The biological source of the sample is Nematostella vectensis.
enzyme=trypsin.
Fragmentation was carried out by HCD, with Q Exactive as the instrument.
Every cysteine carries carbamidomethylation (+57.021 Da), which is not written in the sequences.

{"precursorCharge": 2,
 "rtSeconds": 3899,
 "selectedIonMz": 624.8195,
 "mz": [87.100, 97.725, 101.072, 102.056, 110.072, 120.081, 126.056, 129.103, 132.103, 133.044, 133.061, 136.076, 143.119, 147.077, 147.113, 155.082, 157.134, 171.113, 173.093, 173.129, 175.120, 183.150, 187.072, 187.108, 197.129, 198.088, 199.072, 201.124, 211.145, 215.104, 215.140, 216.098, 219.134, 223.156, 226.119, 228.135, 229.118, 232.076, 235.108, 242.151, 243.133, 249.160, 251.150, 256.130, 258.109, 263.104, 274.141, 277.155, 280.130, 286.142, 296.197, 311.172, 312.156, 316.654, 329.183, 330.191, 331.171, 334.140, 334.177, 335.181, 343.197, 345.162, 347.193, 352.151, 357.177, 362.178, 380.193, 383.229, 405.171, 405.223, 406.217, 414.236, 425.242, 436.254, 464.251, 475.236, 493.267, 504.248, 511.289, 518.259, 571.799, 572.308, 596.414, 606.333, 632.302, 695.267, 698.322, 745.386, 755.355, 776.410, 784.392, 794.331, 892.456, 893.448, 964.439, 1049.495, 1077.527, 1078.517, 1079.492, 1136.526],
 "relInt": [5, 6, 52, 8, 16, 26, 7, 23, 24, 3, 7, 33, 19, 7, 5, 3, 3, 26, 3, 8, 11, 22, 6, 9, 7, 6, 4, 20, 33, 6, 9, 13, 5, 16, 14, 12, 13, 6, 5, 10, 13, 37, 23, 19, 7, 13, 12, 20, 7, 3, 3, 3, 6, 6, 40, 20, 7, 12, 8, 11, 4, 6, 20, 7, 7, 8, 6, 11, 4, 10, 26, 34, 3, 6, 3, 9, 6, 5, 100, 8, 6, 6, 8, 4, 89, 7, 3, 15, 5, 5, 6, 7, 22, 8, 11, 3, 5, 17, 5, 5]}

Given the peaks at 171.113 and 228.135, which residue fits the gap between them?
They sit 57.022 apart, and that matches glycine (G) (residue mass 57.021).

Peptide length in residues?
12 residues.

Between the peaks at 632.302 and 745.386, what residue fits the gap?
The separation is 113.084, consistent with leucine or isoleucine (L/I) at residue mass 113.084.

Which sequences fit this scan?
VAGEFLPGSSER, 99%

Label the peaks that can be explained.
102.056 imm. E, 120.081 imm. F, 143.119 a2, 171.113 b2, 175.120 y1, 228.135 b3, 316.654 y6++, 329.183 a4, 357.177 b4, 504.248 b5, 632.302 y6, 745.386 y7, 892.456 y8, 1078.517 y10